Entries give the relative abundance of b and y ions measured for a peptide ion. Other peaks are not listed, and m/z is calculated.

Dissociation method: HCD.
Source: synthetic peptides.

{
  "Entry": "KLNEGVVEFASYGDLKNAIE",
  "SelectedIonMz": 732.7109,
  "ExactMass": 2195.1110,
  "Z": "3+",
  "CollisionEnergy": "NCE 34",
  "peak_list": [[148.060,100.0,"y(1)"],[242.186,14.0,"b(2)"],[261.145,26.0,"y(2)"],[356.229,7.0,"b(3)"],[370.719,4.0,"b(7)(2+)"],[435.240,10.0,"b(8)(2+)"],[485.272,9.0,"b(4)"],[508.774,6.0,"b(9)(2+)"],[542.293,12.0,"b(5)"],[544.293,4.0,"b(10)(2+)"],[574.320,14.0,"y(5)"],[587.809,4.0,"b(11)(2+)"],[641.362,41.0,"b(6)"],[664.330,3.0,"y(12)(2+)"],[687.404,10.0,"y(6)"],[740.430,35.0,"b(7)"],[755.365,3.0,"b(14)(2+)"],[778.386,5.0,"y(14)(2+)"],[802.430,6.0,"y(7)"],[859.452,26.0,"y(8)"],[869.473,67.0,"b(8)"],[932.976,17.0,"b(17)(2+)"],[968.494,17.0,"b(18)(2+)"],[1016.541,19.0,"b(9)"],[1022.515,8.0,"y(9)"],[1087.578,12.0,"b(10)"],[1109.547,7.0,"y(10)"],[1174.610,9.0,"b(11)"],[1509.722,2.0,"b(14)"]]
}

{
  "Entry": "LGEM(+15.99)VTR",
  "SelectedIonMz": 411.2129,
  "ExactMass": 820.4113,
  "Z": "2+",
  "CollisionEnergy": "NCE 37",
  "peak_list": [[171.113,52.4,"b(2)"],[175.119,76.2,"y(1)"],[276.167,76.2,"y(2)"],[300.155,14.3,"b(3)"],[375.235,100.0,"y(3)"],[522.270,38.1,"y(4)"],[651.313,19.0,"y(5)"],[708.334,90.5,"y(6)"]]
}

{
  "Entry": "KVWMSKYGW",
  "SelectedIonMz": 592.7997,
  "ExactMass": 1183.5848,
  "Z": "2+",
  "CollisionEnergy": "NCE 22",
  "peak_list": [[205.097,22.0,"y(1)"],[228.171,23.0,"b(2)"],[262.119,10.0,"y(2)"],[414.250,8.0,"b(3)"],[425.182,6.0,"y(3)"],[479.218,5.0,"y(7)(2+)"],[490.755,5.0,"b(8)(2+)"],[545.290,5.0,"b(4)"],[632.323,6.0,"b(5)"],[640.309,14.0,"y(5)"],[760.417,6.0,"b(6)"],[771.349,22.0,"y(6)"],[923.481,8.0,"b(7)"],[957.429,100.0,"y(7)"],[980.502,12.0,"b(8)"],[1056.497,37.0,"y(8)"]]
}

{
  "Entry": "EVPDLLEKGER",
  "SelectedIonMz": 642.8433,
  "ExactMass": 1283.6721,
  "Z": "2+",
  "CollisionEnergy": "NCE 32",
  "peak_list": [[175.119,6.0,"y(1)"],[229.118,6.0,"b(2)"],[326.171,15.0,"b(3)"],[361.183,6.0,"y(3)"],[366.206,1.0,"y(6)(2+)"],[422.748,14.0,"y(7)(2+)"],[480.261,7.0,"y(8)(2+)"],[489.278,13.0,"y(4)"],[528.788,100.0,"y(9)(2+)"],[578.322,2.0,"y(10)(2+)"],[618.321,21.0,"y(5)"],[731.405,21.0,"y(6)"],[844.489,19.0,"y(7)"],[959.516,18.0,"y(8)"],[1056.568,50.0,"y(9)"]]
}

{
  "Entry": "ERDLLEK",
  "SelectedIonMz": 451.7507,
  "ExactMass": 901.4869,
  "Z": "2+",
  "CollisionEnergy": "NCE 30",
  "peak_list": [[147.113,95.6,"y(1)"],[276.155,26.5,"y(2)"],[314.177,4.4,"b(5)(2+)"],[387.229,25.0,"y(6)(2+)"],[389.239,7.4,"y(3)"],[401.178,17.7,"b(3)"],[514.262,38.2,"b(4)"],[627.346,94.1,"b(5)"],[756.389,100.0,"b(6)"]]
}

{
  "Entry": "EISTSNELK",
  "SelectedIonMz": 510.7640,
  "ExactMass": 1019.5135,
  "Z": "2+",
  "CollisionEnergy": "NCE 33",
  "peak_list": [[147.113,20.0,"y(1)"],[243.134,9.0,"b(2)"],[260.197,17.0,"y(2)"],[346.185,2.0,"y(6)(2+)"],[389.239,5.0,"y(3)"],[389.701,1.0,"y(7)(2+)"],[503.282,12.0,"y(4)"],[590.314,51.0,"y(5)"],[632.289,3.0,"b(6)"],[691.362,31.0,"y(6)"],[778.394,100.0,"y(7)"],[891.478,3.0,"y(8)"]]
}

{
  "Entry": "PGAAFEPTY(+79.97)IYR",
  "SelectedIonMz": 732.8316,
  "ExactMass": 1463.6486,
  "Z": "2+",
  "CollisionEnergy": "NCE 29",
  "peak_list": [[155.081,12.0,"b(2)"],[175.119,8.0,"y(1)"],[226.119,32.0,"b(3)"],[297.156,29.0,"b(4)"],[338.182,4.0,"y(2)"],[444.224,13.0,"b(5)"],[446.702,4.0,"y(6)(2+)"],[451.266,2.0,"y(3)"],[573.267,23.0,"b(6)"],[694.296,2.0,"y(4)"],[795.344,2.0,"y(5)"],[892.396,100.0,"y(6)"],[1021.439,22.0,"y(7)"],[1168.507,37.0,"y(8)"],[1239.545,17.0,"y(9)"],[1310.582,6.0,"y(10)"],[1367.603,10.0,"y(11)"]]
}

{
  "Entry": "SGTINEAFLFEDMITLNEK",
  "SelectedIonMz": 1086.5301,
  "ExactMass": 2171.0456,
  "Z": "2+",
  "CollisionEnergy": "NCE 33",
  "peak_list": [[147.113,12.0,"y(1)"],[246.108,50.0,"b(3)"],[276.155,6.0,"y(2)"],[359.193,4.0,"b(4)"],[390.198,50.0,"y(3)"],[473.235,6.0,"b(5)"],[503.282,45.0,"y(4)"],[602.278,19.0,"b(6)"],[604.330,100.0,"y(5)"],[673.315,6.0,"b(7)"],[717.414,22.0,"y(6)"],[820.384,17.0,"b(8)"],[848.455,18.0,"y(7)"],[850.416,4.0,"y(14)(2+)"],[963.482,34.0,"y(8)"],[1092.524,55.0,"y(9)"],[1239.593,85.0,"y(10)"],[1352.677,62.0,"y(11)"],[1499.745,38.0,"y(12)"],[1570.782,26.0,"y(13)"]]
}

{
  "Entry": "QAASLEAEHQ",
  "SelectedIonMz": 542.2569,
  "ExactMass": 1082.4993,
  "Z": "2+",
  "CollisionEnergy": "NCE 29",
  "peak_list": [[147.076,29.0,"y(1)"],[200.103,70.0,"b(2)"],[271.140,34.0,"b(3)"],[284.135,95.0,"y(2)"],[358.172,6.0,"b(4)"],[363.674,14.0,"y(6)(2+)"],[407.190,9.0,"y(7)(2+)"],[413.178,25.0,"y(3)"],[442.709,5.0,"y(8)(2+)"],[469.222,17.0,"b(9)(2+)"],[471.256,1.0,"b(5)"],[478.228,1.0,"y(9)(2+)"],[484.215,78.0,"y(4)"],[613.258,100.0,"y(5)"],[726.342,43.0,"y(6)"],[813.374,46.0,"y(7)"],[884.411,57.0,"y(8)"],[937.437,2.0,"b(9)"],[955.448,12.0,"y(9)"]]
}

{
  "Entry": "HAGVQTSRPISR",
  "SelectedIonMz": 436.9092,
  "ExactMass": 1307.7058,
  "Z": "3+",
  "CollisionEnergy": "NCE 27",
  "peak_list": [[175.119,4.2,"y(1)"],[209.103,22.9,"b(2)"],[419.220,2.1,"b(8)(2+)"],[472.288,6.2,"y(4)"],[472.767,4.2,"y(8)(2+)"],[522.301,2.1,"y(9)(2+)"],[550.812,79.2,"y(10)(2+)"],[586.331,100.0,"y(11)(2+)"]]
}

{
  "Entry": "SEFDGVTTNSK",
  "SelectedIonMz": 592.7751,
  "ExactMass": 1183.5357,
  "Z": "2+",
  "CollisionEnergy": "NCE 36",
  "peak_list": [[147.113,8.0,"y(1)"],[217.082,100.0,"b(2)"],[234.145,21.0,"y(2)"],[348.188,38.0,"y(3)"],[364.150,4.0,"b(3)"],[449.235,38.0,"y(4)"],[550.283,82.0,"y(5)"],[649.352,13.0,"y(6)"],[706.373,68.0,"y(7)"],[821.400,56.0,"y(8)"],[968.468,42.0,"y(9)"]]
}